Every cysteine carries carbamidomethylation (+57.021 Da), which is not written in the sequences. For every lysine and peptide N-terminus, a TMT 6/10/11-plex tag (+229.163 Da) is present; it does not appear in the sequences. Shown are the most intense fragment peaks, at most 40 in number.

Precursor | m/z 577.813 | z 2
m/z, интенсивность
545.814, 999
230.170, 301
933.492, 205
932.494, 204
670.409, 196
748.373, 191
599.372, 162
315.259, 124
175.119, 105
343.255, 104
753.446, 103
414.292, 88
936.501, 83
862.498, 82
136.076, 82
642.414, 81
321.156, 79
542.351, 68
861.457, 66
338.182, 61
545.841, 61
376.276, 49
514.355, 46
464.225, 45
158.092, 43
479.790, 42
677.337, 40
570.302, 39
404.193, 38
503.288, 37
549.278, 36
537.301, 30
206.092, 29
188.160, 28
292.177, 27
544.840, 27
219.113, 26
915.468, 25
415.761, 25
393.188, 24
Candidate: IAQGAM[Oxidation]YR
P(correct): 99%
Other candidates: -
PTMs: oxidation on M6; Molecular formula: C47[13C]4H84N13[15N]O14S; Calculated mass: 1153.6117 Da; Share of listed intensity explained: 71%; Bonds covered: 7 of 7; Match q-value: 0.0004; From protein: Annexin A6 (Anxa6, P48037); Location: 4-11; Organism: Rattus norvegicus; Observed mass: 1153.611 Da
Marked peaks:
- prec-CH4SO²⁺, 545.81
- intact tag, 230.17
- b5, 670.41
- y7-CH4SO, 748.37
- b4, 599.37
- a1, 315.26
- y1, 175.12
- b1, 343.26
- b6-CH4SO, 753.45
- b2, 414.29
- immonium Y, 136.08
- a5, 642.41
- y2-NH3, 321.16
- b3, 542.35
- y2, 338.18
- a3, 514.36
- y1-NH3, 158.09
- y6-CH4SO, 677.34
- y5-CH4SO, 549.28

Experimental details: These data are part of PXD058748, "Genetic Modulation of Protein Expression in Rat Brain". Sample: Rattus norvegicus. Sample details: material: whole brain. The digest was prepared with trypsin. Precursors were fragmented using HCD; instrument: Orbitrap Fusion.